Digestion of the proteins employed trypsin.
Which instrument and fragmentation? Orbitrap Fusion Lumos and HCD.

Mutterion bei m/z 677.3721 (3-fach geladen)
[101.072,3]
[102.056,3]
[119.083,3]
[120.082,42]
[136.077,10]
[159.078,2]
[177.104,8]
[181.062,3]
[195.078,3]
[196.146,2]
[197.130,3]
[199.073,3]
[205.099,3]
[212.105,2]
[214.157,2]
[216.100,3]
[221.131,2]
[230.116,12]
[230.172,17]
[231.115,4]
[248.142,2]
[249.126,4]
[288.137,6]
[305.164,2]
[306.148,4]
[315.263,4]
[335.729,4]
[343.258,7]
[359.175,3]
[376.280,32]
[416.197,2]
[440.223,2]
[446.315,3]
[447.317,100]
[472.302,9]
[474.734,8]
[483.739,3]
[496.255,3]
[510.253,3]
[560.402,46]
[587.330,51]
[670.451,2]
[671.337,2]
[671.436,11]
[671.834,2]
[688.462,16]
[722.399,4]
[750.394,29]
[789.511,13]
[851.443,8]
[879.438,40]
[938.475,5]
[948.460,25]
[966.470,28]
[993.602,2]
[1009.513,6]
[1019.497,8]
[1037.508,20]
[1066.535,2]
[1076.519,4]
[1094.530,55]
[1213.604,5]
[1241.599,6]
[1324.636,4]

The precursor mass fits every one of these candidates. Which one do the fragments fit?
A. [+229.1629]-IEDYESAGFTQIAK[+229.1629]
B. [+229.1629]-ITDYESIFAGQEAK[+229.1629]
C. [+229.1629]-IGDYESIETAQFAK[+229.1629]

Chosen: A ([+229.1629]-IEDYESAGFTQIAK[+229.1629]). Per candidate, the matched b and y ions number 16 for A, 6 for B and 3 for C.

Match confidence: 99%
Annotation: y1 = 376.280; y2 = 447.317; y3 = 560.402; y4 = 688.462; y5 = 789.511; y7 = 993.602; y11²⁺ = 722.399; b1 = 343.258; b2 = 472.302; b3 = 587.330; b4 = 750.394; b5 = 879.438; b6 = 966.470; b7 = 1037.508; b8 = 1094.530; b9 = 1241.599; y4-H2O = 670.451; y4-NH3 = 671.436; b6-H2O = 948.460; b7-H2O = 1019.497; b8-H2O = 1076.519; b10-H2O = 1324.636; a1 = 315.263; a5 = 851.443; a6 = 938.475; a7 = 1009.513; a8 = 1066.535; a9 = 1213.604; int SA = 159.078; int GF-CO = 177.104; int GF = 205.099; int TQ-H2O = 212.105; int SAG = 216.100; int FT-CO = 221.131; int TQ = 230.116; int FT-H2O = 231.115; int FT = 249.126; int GFT-H2O = 288.137; int GFT = 306.148; Imm-Q = 101.072; Imm-E = 102.056; Imm-F = 120.082; Imm-Y = 136.077; cleaved tag = 230.172